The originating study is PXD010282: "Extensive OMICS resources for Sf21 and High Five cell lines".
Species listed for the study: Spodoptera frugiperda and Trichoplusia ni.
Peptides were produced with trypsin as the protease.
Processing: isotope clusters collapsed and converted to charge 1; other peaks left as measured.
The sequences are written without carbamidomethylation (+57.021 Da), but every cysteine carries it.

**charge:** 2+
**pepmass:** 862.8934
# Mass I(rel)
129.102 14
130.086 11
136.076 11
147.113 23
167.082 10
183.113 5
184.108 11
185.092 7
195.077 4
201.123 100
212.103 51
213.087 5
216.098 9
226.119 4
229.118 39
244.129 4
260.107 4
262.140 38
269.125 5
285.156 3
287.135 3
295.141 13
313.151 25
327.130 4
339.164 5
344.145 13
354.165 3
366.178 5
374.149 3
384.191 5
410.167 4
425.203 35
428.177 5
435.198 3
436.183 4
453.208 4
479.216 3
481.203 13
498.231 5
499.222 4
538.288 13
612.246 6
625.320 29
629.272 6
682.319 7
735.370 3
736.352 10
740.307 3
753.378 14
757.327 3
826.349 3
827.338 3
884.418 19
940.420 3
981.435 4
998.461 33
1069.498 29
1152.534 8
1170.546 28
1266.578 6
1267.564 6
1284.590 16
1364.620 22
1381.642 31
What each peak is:
- y1, 147.113
- y2, 262.140
- y3, 425.203
- y4, 538.288
- y5, 625.320
- y6, 753.378
- y7, 884.418
- y8, 998.461
- y9, 1069.498
- y10, 1170.546
- y11, 1284.590
- y12, 1381.642
- b2, 229.118
- b3, 344.145
- y1-18, 129.102
- y1-17, 130.086
- y2-18, 244.129
- y6-18, 735.370
- y6-17, 736.352
- y8-17, 981.435
- y10-18, 1152.534
- y11-18, 1266.578
- y11-17, 1267.564
- y12-17, 1364.620
- y12-18^2, 682.319
- a2, 201.123
- internal-PN-28, 184.108
- internal-DP-28, 185.092
- internal-PN, 212.103
- internal-DP, 213.087
- internal-NT, 216.098
- internal-MQ, 260.107
- internal-NTA-18, 269.125
- internal-NTA, 287.135
- internal-PNT-18, 295.141
- internal-PNT, 313.151
- internal-DPN, 327.130
- internal-NMQ, 374.149
- internal-PNTA, 384.191
- internal-DPNT, 428.177
- internal-SLYD, 479.216
- internal-PNTAN, 498.231
- internal-PNTANM, 629.272
- imm. Y, 136.076
Best match: DLDPNTANMQSLYDK
Certainty: firm, 99%
Chemical formula: C72H113N19O28S
Calculated mass: 1723.7723 Da
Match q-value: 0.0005